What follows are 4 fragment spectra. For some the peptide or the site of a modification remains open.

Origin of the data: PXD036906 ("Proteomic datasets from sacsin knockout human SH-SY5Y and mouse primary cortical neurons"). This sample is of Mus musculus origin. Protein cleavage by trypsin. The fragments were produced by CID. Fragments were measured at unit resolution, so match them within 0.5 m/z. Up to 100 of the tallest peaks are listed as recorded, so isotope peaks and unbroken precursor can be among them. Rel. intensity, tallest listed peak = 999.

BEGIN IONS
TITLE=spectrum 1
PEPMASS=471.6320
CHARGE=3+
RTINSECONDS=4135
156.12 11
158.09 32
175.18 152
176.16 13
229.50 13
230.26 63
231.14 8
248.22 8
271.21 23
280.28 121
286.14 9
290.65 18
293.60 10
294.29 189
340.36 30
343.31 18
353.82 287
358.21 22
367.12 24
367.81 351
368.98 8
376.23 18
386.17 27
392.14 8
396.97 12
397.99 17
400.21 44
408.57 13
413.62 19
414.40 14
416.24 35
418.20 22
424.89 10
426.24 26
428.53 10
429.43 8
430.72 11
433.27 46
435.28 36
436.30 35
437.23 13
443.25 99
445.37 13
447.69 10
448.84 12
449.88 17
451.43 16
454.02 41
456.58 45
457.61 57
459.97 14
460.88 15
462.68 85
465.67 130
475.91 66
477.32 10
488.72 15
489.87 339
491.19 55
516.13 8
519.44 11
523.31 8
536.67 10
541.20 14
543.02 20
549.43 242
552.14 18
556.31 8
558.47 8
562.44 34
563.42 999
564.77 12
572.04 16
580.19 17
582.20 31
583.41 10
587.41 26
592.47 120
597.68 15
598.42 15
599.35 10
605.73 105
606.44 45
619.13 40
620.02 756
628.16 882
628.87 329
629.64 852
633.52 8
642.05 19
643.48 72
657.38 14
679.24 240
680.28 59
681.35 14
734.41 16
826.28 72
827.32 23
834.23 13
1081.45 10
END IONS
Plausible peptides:
  (tmt)-K(tmt)FPFFLR: 85%
  anything else: 15%
Theoretical neutral mass: 1411.8746 Da
Precursor neutral mass: 1411.874 Da
Identified fragments: 175.18 y1 | 294.29 b1^2 | 340.36 y5^2 | 367.81 b2^2 | 416.24 b3^2 | 418.20 y3-NH3 | 435.28 y3 | 465.67 precursor-H2O^3 | 489.87 b4^2 | 563.42 b5^2 | 582.20 y4 | 587.41 b1 | 620.02 b6^2 | 679.24 y5 | 680.28 y5+i | 826.28 y6 | 827.32 y6+i

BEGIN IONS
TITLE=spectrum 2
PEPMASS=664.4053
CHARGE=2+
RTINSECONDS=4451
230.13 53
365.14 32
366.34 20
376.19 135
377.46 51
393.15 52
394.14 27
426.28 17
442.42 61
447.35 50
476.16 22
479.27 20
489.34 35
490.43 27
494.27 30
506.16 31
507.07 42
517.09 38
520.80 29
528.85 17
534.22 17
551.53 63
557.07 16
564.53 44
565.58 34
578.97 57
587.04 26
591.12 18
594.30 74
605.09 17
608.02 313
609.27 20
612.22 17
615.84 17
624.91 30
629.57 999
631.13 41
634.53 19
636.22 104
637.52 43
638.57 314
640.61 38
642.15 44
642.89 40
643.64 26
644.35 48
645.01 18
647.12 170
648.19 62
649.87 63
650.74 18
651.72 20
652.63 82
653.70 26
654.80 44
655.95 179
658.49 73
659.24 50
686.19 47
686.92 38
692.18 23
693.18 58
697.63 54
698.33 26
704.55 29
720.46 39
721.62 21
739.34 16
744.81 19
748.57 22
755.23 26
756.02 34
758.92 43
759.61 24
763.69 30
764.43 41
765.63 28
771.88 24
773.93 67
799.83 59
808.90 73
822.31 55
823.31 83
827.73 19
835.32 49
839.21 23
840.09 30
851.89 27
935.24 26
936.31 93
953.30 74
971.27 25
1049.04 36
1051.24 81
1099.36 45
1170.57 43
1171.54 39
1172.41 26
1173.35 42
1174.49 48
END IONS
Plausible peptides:
  (tmt)-YLGEFLK(tmt): 70%
  anything else: 30%
Precursor neutral mass: 1326.796 Da
Identified fragments: 365.14 a1 | 376.19 y1 | 393.15 b1 | 489.34 y2 | 506.16 b2 | 636.22 y3 | 692.18 b4 | 839.21 b5

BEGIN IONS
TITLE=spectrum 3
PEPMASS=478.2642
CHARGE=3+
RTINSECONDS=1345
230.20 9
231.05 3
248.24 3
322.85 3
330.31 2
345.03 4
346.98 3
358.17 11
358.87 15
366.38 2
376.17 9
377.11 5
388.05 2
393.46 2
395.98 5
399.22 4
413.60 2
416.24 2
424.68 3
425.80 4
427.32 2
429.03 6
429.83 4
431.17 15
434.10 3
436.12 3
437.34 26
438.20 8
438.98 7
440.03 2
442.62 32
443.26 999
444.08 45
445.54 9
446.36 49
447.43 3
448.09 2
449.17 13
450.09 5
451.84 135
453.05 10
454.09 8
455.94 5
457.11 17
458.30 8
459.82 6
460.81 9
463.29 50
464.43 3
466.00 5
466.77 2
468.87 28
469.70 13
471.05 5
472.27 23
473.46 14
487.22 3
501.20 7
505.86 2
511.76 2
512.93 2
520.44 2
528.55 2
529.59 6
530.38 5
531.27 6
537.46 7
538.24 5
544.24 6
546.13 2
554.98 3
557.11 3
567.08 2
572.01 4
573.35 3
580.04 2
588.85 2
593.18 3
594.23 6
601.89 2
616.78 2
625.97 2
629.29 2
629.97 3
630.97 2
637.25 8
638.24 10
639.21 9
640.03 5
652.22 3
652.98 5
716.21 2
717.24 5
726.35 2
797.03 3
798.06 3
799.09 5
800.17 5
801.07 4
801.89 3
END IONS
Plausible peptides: no confident match
Precursor neutral mass: 1431.771 Da

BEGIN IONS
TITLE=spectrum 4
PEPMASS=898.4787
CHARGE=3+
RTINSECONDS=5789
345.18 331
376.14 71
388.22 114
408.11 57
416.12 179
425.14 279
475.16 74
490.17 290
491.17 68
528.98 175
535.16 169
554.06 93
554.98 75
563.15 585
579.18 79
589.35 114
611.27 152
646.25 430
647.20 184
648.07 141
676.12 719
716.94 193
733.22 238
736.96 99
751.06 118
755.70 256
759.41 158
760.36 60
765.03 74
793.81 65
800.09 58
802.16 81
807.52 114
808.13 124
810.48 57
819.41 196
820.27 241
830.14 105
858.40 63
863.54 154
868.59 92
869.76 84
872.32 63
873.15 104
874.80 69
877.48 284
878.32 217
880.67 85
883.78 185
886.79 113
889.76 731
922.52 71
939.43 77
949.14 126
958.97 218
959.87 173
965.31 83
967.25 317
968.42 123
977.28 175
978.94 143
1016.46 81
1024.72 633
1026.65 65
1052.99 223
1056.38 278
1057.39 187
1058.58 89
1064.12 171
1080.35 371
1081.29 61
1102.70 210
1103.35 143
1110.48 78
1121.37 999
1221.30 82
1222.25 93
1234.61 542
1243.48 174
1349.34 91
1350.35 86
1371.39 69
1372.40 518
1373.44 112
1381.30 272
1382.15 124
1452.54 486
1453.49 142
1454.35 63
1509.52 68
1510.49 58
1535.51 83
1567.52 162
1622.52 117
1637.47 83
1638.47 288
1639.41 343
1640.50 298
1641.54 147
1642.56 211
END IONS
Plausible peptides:
  (tmt)-MAFWSQQLQC(cam)QPSLLGVNK(tmt): 90%
Theoretical neutral mass: 2692.4235 Da
Species: Mus musculus
Precursor neutral mass: 2692.414 Da
Identified fragments: 376.14 y1 | 490.17 y2 | 491.17 y2+i | 528.98 y8^2 | 579.18 b3 | 589.35 y3 | 646.25 y4 | 647.20 y4+i | 736.96 y11^2 | 755.70 b10^2 | 759.41 y5 | 760.36 y5+i | 793.81 y12^2 | 810.48 b11-H2O^2 | 819.41 b11^2 | 872.32 y6 | 958.97 b14-H2O^2 | 965.31 y15^2 | 1024.72 b15^2 | 1052.99 b16^2 | 1056.38 y8 | 1057.39 y8+i | 1102.70 b17^2 | 1509.52 b10 | 1510.49 b10+i | 1637.47 b11